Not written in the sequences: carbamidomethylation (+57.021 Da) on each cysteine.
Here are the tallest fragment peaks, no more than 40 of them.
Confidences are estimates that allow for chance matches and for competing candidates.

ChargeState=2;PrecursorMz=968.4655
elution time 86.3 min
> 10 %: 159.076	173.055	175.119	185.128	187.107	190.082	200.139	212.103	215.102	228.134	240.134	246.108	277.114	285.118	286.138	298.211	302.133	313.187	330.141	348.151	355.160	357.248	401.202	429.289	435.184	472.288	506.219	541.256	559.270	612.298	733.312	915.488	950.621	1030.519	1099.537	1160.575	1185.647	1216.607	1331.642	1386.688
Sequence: IALSSTM[Oxidation]GPGVSVDVASASGN - 50%; alternatively IAISSTM[Oxidation]GPGVSVDVASASGN - 50%
Mass alone cannot separate the I and L versions.
Peak assignments for the leading candidate:
  277.114 y3
  302.133 internal SVD
  1030.519 b11
  190.082 y2
  1331.642 b14
  185.128 b2
  435.184 y5
  506.219 y6
  187.107 internal VS
  173.055 y2-NH3
  159.076 internal AS
  215.102 internal VD
  348.151 y4
  330.141 y4-H2O
  1099.537 b12-H2O
  298.211 b3
  401.202 internal VSVD
  212.103 internal GPG
  286.138 internal DVA
  246.108 internal SAS

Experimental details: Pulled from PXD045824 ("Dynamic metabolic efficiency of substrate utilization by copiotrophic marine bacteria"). Species in the dataset: Alteromonas macleodii and Ruegeria pomeroyi DSS-3. Conditions of this sample: strain: DSS-3; material: cells; medium: acetate. The sample was digested using trypsin. The mass spectrometer was Orbitrap Fusion.